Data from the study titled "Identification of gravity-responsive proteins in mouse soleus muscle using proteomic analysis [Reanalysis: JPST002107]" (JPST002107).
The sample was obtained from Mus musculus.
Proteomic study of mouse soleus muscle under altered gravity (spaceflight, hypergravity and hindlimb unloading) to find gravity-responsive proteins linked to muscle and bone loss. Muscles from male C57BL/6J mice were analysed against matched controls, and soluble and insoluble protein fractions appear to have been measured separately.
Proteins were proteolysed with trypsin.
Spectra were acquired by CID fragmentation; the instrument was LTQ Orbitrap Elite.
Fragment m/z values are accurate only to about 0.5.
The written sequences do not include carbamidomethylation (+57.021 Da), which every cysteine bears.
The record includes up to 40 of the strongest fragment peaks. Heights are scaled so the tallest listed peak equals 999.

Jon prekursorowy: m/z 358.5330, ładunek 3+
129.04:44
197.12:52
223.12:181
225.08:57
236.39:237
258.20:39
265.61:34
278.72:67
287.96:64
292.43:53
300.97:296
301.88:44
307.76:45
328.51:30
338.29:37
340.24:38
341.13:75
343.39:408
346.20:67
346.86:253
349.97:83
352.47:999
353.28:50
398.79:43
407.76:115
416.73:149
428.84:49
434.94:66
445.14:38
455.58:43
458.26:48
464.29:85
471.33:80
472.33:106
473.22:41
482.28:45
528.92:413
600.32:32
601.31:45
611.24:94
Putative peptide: EESQQLIVK
Posterior probability: 0.98
Elemental formula: C46H80N12O17
Calculated mass: 1072.5764 Da
Explained intensity: 32%
From protein: EF-hand calcium-binding domain-containing protein 6 (Efcab6, Q6P1E8)
Protein positions: 1377-1385
Protein's organism: Mus musculus
Observed mass: 1072.577 Da
Order not fixed by the main ion series: E1-S3, L6-K9
Interpreted peaks:
129.04:44 unknown
197.12:52 unknown
223.12:181 unknown
225.08:57 unknown
236.39:237 unknown
258.20:39 unknown
265.61:34 unknown
278.72:67 unknown
287.96:64 unknown
292.43:53 unknown
300.97:296 y5²⁺
301.88:44 unknown
307.76:45 unknown
328.51:30 unknown
338.29:37 unknown
340.24:38 unknown
341.13:75 unknown
343.39:408 unknown
346.20:67 b3
346.86:253 unknown
349.97:83 unknown
352.47:999 p-H2O³⁺
353.28:50 unknown
398.79:43 unknown
407.76:115 unknown
416.73:149 unknown
428.84:49 unknown
434.94:66 unknown
445.14:38 unknown
455.58:43 unknown
458.26:48 unknown
464.29:85 unknown
471.33:80 unknown
472.33:106 y4
473.22:41 y4 isotope
482.28:45 unknown
528.92:413 unknown
600.32:32 y5
601.31:45 unknown
611.24:94 unknown